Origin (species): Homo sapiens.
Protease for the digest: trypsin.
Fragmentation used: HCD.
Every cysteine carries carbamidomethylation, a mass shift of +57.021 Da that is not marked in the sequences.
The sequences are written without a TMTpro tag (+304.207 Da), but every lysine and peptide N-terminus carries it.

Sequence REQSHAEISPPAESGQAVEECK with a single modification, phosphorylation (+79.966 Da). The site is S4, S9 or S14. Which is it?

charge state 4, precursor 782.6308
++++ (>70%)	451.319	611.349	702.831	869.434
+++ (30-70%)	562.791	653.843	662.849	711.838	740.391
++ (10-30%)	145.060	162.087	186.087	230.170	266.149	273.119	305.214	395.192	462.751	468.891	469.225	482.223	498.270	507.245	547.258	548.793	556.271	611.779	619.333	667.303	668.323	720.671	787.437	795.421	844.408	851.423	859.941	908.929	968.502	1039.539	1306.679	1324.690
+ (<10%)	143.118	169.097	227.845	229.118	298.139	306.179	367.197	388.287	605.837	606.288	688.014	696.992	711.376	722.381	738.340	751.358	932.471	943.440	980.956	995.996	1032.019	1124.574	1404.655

Take b6^2 at 547.258, b7^2 at 611.779 and b8^2 at 668.323: this evidence fits S4 and not S9. b7^2 at 611.779, b8^2 at 668.323 and b13^2 at 908.929: consistent with S4, not with S14. It sits on S4: REQS[Phospho]HAEISPPAESGQAVEECK.

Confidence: 99%
What each peak is: b9-H2O^2 (702.83); y4 (869.43); y2 (611.35); y1 (451.32); y3 (740.39); b9-H3PO4^2 (662.85); b9^2 (711.84); b7-H3PO4^2 (562.79); internal PPAE (395.19); b7^2 (611.78); y5 (968.50); b13^2 (908.93); b8^2 (668.32); b10^3 (507.25); y4-H2O (851.42); b12^2 (844.41); b5-H3PO4^2 (462.75); b17^3 (720.67); internal PPA (266.15); b13-H3PO4^2 (859.94); b9-H3PO4 (1324.69); b8-H3PO4^2 (619.33); internal SG (145.06); internal GQ (186.09); internal SGQ (273.12); internal PPAES (482.22); whole tag (305.21); b4-H3PO4 (787.44); b6^2 (547.26); b6-H3PO4^2 (498.27); y6 (1039.54); b12-H3PO4^2 (795.42); y2^2 (306.18); b9-H2O (1404.66); internal PA (169.10); b15^2 (980.96); b7-H3PO4 (1124.57); b10-H3PO4^2 (711.38); y3-H2O (722.38); internal PAE (298.14); b16-H3PO4^2 (996.00); internal VE (229.12); b13^3 (606.29); b14-H2O^2 (943.44); b16^3 (696.99); b10-H2O^2 (751.36)